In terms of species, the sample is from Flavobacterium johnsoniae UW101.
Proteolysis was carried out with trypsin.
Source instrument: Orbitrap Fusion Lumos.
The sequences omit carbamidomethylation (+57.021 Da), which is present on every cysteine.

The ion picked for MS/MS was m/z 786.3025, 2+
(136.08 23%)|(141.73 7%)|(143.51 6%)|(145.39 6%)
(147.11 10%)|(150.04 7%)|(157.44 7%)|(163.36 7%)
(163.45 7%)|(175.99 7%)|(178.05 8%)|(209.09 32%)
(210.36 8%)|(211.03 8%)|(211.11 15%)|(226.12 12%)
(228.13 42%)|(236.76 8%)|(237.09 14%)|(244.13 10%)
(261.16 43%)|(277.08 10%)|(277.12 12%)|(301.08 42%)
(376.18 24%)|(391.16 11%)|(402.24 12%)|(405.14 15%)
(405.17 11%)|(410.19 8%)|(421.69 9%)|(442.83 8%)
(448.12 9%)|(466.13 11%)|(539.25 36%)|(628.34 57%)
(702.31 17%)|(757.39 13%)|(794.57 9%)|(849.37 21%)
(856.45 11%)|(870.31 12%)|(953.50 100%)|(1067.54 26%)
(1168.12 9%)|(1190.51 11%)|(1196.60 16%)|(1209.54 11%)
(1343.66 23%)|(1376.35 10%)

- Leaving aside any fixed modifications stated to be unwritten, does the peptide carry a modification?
  Yes, this peptide carries acetylation on the N-terminus, oxidation on M1 and oxidation on M3.

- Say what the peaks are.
  136.08 [imm(Y)] | 147.11 [y1] | 244.13 [y2-NH3] | 261.16 [y2] | 301.08 [b2-H2O] | 376.18 [y3] | 405.14 [internal M(+15.99)EQ] | 405.17 [internal EQF] | 448.12 [b3-H2O] | 466.13 [b3] | 539.25 [y4] | 702.31 [y5] | 849.37 [y6]

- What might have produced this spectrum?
  1. (+42.01)-M(+15.99)EM(+15.99)EQFYYDNK (firm, 99%)

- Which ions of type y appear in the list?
  y1, y2, y3, y4, y5 and y6.

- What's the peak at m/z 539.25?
  m/z 539.25 is y4: the last 4 residues (YDNK), charge 1+.